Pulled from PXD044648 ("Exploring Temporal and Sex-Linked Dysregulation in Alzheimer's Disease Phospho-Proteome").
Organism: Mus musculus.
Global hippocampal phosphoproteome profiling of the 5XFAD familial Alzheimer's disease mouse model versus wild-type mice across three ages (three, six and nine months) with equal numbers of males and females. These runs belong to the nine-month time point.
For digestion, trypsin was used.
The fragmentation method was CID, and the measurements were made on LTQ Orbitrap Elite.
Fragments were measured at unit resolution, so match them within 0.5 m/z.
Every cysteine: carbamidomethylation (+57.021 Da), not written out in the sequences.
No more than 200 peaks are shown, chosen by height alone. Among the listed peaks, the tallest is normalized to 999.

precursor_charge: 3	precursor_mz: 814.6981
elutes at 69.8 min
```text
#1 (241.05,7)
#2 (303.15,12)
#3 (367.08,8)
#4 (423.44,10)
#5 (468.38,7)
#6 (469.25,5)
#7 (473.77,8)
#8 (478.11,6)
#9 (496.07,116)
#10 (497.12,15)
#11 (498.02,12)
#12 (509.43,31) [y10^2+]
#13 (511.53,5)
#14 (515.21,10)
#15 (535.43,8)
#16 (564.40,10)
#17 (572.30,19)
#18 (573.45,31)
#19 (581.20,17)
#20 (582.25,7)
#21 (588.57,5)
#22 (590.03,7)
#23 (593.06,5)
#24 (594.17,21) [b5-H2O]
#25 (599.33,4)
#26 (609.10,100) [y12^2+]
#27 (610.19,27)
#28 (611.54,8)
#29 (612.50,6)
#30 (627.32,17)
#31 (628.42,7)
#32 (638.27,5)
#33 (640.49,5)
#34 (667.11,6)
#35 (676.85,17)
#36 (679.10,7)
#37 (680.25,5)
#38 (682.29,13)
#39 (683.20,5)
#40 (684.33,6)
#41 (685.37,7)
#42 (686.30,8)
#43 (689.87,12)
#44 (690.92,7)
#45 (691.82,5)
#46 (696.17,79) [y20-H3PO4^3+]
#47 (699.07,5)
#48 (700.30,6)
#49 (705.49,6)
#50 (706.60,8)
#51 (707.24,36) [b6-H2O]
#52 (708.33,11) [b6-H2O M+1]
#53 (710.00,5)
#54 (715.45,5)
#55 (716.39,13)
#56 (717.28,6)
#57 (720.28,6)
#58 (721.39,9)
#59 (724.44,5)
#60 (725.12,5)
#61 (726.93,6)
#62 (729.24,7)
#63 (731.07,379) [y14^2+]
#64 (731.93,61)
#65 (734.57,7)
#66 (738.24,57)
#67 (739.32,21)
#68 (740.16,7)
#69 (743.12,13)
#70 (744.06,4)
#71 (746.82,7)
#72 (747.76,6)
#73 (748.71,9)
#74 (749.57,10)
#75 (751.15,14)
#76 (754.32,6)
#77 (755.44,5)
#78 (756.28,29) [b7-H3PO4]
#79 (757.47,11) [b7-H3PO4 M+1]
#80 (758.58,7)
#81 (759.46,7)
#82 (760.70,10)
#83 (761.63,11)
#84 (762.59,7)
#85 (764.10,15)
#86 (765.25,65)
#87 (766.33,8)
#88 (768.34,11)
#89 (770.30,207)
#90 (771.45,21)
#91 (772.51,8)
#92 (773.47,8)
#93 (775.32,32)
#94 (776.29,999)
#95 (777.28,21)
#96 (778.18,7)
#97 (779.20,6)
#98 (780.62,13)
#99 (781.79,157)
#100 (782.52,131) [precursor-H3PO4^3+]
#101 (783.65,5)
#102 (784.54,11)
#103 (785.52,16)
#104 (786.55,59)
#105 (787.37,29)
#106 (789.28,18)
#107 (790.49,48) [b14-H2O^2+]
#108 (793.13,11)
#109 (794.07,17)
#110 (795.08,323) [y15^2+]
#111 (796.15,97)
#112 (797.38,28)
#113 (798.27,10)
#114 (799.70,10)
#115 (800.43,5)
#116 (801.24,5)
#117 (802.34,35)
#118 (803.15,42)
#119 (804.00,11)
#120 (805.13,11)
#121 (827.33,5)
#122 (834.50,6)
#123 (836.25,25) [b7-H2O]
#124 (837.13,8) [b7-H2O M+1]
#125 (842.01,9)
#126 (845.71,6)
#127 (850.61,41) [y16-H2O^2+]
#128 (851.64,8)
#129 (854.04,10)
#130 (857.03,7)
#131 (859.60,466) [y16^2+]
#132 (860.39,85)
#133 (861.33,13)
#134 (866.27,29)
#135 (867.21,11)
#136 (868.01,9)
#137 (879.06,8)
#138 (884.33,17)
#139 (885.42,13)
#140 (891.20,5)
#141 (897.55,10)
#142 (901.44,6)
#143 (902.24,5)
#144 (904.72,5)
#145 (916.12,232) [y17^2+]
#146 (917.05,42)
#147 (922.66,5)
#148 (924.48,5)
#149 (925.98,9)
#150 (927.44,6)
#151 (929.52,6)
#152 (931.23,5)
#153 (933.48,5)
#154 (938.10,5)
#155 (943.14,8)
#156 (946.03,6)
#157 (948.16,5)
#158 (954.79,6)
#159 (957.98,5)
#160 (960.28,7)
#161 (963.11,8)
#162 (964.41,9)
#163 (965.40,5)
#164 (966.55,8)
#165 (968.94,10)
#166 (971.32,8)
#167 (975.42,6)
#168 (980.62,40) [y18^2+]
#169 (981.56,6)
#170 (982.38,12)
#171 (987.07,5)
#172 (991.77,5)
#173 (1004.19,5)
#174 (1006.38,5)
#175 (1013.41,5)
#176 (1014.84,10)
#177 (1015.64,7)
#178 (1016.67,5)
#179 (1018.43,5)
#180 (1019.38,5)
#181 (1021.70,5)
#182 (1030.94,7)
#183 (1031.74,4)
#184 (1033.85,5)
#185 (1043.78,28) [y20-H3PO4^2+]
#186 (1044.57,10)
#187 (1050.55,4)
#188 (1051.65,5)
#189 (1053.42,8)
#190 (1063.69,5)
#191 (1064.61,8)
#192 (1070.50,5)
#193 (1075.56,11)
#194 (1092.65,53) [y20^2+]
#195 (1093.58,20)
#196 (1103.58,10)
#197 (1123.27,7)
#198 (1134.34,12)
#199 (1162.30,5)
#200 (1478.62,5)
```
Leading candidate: EEGS(ph)ELEQPFAQATSSVGPDRK
Posterior probability: 0.99
PTMs: phosphorylation on S4 | Chemical formula: C99H157N28O42P | Precursor error: -0.9 ppm | Measured neutral mass: 2441.072 Da